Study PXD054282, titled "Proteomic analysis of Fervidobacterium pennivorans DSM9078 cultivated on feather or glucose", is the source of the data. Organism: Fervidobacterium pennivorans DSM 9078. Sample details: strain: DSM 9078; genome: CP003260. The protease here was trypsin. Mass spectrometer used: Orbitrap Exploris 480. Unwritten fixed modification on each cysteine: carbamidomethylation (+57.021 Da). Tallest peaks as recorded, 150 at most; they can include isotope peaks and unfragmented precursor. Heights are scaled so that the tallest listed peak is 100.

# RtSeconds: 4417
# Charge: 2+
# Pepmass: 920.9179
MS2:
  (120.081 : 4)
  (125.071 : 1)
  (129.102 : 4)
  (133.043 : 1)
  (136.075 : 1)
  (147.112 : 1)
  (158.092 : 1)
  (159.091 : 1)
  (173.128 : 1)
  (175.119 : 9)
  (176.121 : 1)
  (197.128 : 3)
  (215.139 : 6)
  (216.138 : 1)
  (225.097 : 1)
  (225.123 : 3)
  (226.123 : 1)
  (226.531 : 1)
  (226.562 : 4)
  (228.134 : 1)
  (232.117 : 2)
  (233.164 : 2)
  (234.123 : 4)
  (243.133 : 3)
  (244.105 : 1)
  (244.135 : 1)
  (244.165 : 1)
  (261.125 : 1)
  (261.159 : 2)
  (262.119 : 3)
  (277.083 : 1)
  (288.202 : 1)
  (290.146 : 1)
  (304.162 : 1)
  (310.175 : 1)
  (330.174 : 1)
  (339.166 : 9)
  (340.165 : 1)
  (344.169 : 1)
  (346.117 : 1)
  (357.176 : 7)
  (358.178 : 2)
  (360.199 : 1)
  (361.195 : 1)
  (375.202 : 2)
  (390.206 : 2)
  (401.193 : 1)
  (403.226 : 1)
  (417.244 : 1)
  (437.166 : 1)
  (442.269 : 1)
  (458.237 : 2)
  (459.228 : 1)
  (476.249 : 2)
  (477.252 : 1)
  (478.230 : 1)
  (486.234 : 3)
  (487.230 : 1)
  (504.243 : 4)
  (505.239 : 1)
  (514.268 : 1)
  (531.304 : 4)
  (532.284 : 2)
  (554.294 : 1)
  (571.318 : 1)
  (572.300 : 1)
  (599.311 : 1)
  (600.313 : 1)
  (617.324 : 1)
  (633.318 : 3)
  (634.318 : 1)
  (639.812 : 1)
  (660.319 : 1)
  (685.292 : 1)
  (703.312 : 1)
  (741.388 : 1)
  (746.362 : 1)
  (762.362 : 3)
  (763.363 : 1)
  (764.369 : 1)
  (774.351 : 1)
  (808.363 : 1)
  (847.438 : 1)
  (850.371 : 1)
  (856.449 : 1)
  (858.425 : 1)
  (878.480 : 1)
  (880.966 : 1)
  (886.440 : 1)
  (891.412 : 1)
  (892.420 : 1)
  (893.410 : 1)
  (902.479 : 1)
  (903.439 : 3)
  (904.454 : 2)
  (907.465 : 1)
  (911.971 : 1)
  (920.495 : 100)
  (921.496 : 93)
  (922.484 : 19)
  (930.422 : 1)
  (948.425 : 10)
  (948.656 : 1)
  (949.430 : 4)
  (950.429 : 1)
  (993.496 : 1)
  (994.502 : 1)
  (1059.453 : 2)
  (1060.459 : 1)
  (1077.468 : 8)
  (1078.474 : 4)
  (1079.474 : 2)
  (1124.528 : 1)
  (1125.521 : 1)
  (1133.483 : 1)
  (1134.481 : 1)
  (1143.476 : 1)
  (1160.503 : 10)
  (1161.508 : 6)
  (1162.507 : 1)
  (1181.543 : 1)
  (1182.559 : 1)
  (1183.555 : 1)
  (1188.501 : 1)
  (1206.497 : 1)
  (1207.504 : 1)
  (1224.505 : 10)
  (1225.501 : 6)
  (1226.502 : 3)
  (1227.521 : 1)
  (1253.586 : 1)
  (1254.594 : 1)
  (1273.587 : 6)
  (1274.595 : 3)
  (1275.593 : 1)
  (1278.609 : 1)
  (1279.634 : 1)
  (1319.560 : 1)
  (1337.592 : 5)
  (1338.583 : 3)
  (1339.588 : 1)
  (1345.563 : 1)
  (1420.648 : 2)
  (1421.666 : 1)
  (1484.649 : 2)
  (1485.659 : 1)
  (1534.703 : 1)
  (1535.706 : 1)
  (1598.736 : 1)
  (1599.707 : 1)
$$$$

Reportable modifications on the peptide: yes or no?
Yes, it bears oxidation on M6.

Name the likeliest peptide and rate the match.
EINFIM[Oxidation]EGEETELDR
Posterior probability: 99%

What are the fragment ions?
y1 (175.119), y2 (290.146), y3 (403.226), y5 (633.318), y6 (762.362), y7 (891.412), y8 (948.425), y9 (1077.468), y10 (1224.505), y11 (1337.592), y12 (1484.649), b2 (243.133), b3 (357.176), b4 (504.243), b5 (617.324), b7 (893.410), y1-NH3 (158.092), y4-H2O (514.268), y8-H2O (930.422), y9-H2O (1059.453), y10-CH4SO (1160.503), y10-H2O (1206.497), y11-CH4SO (1273.587), y11-H2O (1319.560), y12-CH4SO (1420.648), y13-CH4SO (1534.703), b2-H2O (225.123), b3-H2O (339.166), b4-H2O (486.234), b5-H2O (599.311), b6-H2O (746.362), a2 (215.139), a4 (476.249), internal-IN (228.134), internal-FI-CO (233.164), internal-NF-CO (234.123), internal-IM[Oxidation] (261.125), internal-FI (261.159), internal-NF (262.119), internal-M[Oxidation]E (277.083), internal-INF (375.202), imm. F (120.081), y1 13C (176.121), b2 13C (244.135), b3-H2O 13C (340.165), b3 13C (358.178), a4 13C (477.252), b5-H2O 13C (600.313), y5 13C (634.318), y6 13C (763.363), y6 13C2 (764.369), y7 13C (892.420), y8 13C (949.430), y8 13C2 (950.429), y9-H2O 13C (1060.459), y9 13C (1078.474), y9 13C2 (1079.474), y10-CH4SO 13C (1161.508), y10-CH4SO 13C2 (1162.507), y10-H2O 13C (1207.504), y10 13C (1225.501), y10 13C2 (1226.502), y11-CH4SO 13C (1274.595), y11-CH4SO 13C2 (1275.593), y12 13C (1485.659), y13-CH4SO 13C (1535.706)

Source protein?
Chemotaxis protein CheA (Ferpe_0477, H9UAS3), residues 386 to 400.

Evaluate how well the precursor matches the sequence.
Since the calculated m/z is 920.9171, the error works out to +0.9 ppm.

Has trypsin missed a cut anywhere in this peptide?
No site was missed.

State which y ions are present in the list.
y1, y2, y3, y5, y6, y7, y8, y9, y10, y11 and y12.